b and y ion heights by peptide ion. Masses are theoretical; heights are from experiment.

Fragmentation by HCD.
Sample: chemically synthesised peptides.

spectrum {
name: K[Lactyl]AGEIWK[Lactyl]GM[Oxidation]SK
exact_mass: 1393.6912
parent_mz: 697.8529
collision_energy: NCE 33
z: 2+
#MZ|intensity|Annotation
147.1128|155|y1
234.1448|222|y2
272.1605|823|b2
329.1819|632|b3
381.1802|142|y3
412.7022|32|y6^2
438.2017|943|y4
458.2245|582|b4
571.3086|122|b5
638.3178|634|y5
757.3879|96|b6
824.3971|867|y6
937.4811|400|y7
957.5040|45|b7
1066.5238|88|y8
1123.5452|1000|y9
1194.5823|405|y10
}

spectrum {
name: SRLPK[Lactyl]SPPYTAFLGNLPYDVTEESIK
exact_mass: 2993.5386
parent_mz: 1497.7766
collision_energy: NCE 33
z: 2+
#MZ|intensity|Annotation
147.1128|346|y1
244.1404|257|b2
260.1969|166|y2
347.2289|524|y3
357.2245|206|b3
476.2715|333|y4
605.3141|341|y5
654.3933|355|b5
706.3618|574|y6
741.4254|1000|b6
805.4302|569|y7
907.9936|380|b16^2
920.4571|164|y8
1098.5942|257|b9
1127.5675|212|y20^2
1180.5732|864|y10
1270.6790|293|b11
1293.6572|144|y11
1417.7474|312|b12
1464.7217|163|y13
1530.8315|259|b13
1701.8959|300|b15
1814.9800|510|b16
}

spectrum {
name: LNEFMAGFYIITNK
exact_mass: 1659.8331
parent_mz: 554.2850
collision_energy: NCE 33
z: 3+
#MZ|intensity|Annotation
147.1128|137|y1
181.6053|274|y3^2
228.1343|327|b2
261.1557|454|y2
294.6894|60|y5^2
357.1768|182|b3
362.2034|804|y3
475.2875|1000|y4
504.2453|96|b4
588.3715|688|y5
635.2858|134|b5
751.4349|477|y6
763.3444|173|b7
910.4128|66|b8
955.5247|126|y8
}

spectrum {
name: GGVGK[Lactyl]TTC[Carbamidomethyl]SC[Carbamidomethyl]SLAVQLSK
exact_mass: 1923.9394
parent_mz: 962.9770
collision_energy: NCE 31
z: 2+
#MZ|intensity|Annotation
147.1128|372|y1
214.1186|419|b3
234.1448|388|y2
271.1401|113|b4
347.2289|380|y3
471.2562|285|b5
475.2875|1000|y4
574.3559|757|y5
645.3930|447|y6
758.4771|49|y7
845.5091|288|y8
934.4662|86|y17^2
1080.4448|57|b10
}

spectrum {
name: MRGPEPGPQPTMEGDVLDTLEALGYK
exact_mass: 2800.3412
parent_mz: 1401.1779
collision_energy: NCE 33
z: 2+
#MZ|intensity|Annotation
147.1128|697|y1
310.1761|309|y2
367.1976|1000|y3
480.2816|451|y4
551.3188|178|y5
571.2657|574|b5
840.3795|240|b16^2
950.4512|334|b9
1126.0221|273|b21^2
1580.6832|326|b15
1907.8627|250|b18
}

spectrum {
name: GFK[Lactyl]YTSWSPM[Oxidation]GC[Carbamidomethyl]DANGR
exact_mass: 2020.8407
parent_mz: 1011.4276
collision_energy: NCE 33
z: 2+
#MZ|intensity|Annotation
175.1190|292|y1
232.1404|76|y2
346.1833|102|y3
405.2133|1000|b3
417.2205|410|y4
749.2995|97|y7
}

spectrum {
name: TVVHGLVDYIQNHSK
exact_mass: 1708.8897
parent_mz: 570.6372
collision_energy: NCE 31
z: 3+
#MZ|intensity|Annotation
147.1128|744|y1
201.1234|1000|b2
234.1448|163|y2
300.1918|22|b3
307.1562|76|y5^2
363.6983|62|y6^2
371.2037|218|y3
411.2294|144|b8^2
437.2507|43|b4
485.2467|535|y4
492.7611|586|b9^2
494.2722|115|b5
502.7434|81|y8^2
549.3031|751|b10^2
607.3562|239|b6
613.3052|503|y5
637.3304|47|y11^2
705.8599|51|y12^2
706.4246|168|b7
726.3893|140|y6
755.3940|24|y13^2
782.3994|12|b14^2
821.4516|281|b8
889.4526|217|y7
984.5149|258|b9
1004.4796|207|y8
1097.5990|85|b10
1103.5480|28|y9
1216.6321|14|y10
1273.6536|158|y11
}

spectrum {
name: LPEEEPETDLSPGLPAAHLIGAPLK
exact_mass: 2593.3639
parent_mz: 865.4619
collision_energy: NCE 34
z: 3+
#MZ|intensity|Annotation
147.1128|173|y1
211.1441|167|b2
260.1969|37|y2
340.1867|87|b3
357.2496|342|y3
424.7713|77|y8^2
428.2867|60|y4
460.2898|45|y9^2
469.2293|138|b4
485.3082|171|y5
544.3348|476|y11^2
598.2719|362|b5
598.3923|184|y6
600.8768|23|y12^2
677.9139|231|y14^2
695.3246|21|b6
711.4763|168|y7
824.3672|54|b7
848.5353|162|y8
919.5724|88|y9
990.6095|71|y10
999.0569|93|y20^2
1040.4419|350|b9
1087.6622|1000|y11
1153.5259|93|b10
1200.7463|36|y12
1240.5580|109|b11
1257.7678|94|y13
1354.8206|443|y14
1394.6322|97|b13
1441.8525|128|y15
1507.7162|28|b14
}